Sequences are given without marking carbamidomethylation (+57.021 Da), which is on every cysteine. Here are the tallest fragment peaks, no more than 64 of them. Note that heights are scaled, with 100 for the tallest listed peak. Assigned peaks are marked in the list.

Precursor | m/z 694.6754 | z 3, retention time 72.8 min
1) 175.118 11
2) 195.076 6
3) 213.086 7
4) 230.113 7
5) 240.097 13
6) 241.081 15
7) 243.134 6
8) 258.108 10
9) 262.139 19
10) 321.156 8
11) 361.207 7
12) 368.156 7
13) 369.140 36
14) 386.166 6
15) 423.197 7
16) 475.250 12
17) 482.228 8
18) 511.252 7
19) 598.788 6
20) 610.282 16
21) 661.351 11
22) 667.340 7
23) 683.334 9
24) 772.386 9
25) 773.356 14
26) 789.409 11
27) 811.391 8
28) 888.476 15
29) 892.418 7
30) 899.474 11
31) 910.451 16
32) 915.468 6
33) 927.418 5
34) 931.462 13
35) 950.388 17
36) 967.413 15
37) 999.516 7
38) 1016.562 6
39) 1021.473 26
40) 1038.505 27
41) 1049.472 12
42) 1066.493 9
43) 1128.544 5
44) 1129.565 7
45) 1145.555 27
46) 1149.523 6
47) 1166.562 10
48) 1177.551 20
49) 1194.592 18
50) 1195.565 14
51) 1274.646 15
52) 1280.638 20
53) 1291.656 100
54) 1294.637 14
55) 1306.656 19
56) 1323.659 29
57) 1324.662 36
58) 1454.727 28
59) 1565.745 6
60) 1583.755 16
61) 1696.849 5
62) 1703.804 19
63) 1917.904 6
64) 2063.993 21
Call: unassigned
Observed mass: 2081.004 Da

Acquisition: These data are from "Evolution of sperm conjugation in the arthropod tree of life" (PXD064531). Spermatostyles microdissected from seminal vesicles, sperm removed, solubilised in Laemmli buffer, separated by SDS-PAGE into 4 slices, in-gel trypsin digestion; nanoLC C18 90 min gradient on Orbitrap Fusion Lumos, data-dependent top-20 CID MS/MS. Conditions of this sample: organism: Cuerna striata; material: spermatostyles (pooled from several males); extract: SDS-PAGE gel slice, in-gel tryptic digest; fraction: gel slice 2. The proteins had been digested by trypsin. Measurements were performed with Orbitrap Fusion Lumos as the instrument.